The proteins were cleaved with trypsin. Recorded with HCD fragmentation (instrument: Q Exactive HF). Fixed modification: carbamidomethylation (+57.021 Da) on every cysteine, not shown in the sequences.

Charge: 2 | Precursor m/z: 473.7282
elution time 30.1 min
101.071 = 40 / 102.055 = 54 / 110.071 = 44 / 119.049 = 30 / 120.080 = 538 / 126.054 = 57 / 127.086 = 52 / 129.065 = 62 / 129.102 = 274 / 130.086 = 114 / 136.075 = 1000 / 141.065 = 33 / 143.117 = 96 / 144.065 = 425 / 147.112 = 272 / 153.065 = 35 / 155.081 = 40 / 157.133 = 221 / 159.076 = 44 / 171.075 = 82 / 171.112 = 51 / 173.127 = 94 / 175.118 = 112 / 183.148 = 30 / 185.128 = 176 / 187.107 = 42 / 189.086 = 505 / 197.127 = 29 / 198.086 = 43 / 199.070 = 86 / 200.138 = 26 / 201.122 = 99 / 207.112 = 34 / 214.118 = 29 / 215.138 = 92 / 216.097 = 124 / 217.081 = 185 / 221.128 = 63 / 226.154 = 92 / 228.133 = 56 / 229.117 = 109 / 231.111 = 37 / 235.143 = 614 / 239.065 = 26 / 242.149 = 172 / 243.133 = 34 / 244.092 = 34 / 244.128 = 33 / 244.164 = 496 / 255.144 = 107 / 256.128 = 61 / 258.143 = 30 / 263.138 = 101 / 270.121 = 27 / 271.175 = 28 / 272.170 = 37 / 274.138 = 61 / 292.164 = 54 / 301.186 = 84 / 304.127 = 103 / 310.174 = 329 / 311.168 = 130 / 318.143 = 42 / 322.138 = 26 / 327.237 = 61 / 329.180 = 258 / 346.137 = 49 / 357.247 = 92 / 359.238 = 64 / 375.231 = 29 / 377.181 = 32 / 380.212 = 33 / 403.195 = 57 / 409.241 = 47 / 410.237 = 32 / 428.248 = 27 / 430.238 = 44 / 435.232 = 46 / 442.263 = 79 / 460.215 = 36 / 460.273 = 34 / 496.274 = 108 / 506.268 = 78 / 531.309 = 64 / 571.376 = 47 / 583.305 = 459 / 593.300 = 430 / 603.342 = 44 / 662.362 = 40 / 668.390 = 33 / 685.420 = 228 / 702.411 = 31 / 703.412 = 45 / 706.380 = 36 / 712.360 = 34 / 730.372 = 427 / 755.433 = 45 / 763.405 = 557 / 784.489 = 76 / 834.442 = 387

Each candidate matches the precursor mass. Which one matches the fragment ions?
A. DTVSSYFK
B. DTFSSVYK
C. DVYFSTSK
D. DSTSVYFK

DTFSSVYK, candidate B.

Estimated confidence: 0.99
Ions assigned: 120.080 [F immonium], 129.102 [y(1)-H2O], 130.086 [y(1)-NH3], 136.075 [Y immonium], 147.112 [y(1)], 189.086 [a(2)], 199.070 [b(2)-H2O], 217.081 [b(2)], 256.128 [internal SSV-H2O], 274.138 [internal SSV], 292.164 [y(2)-H2O], 304.127 [internal FSS-H2O], 310.174 [y(2)], 322.138 [internal FSS], 346.137 [b(3)-H2O], 409.241 [y(3)], 496.274 [y(4)], 583.305 [y(5)], 712.360 [y(6)-H2O], 730.372 [y(6)]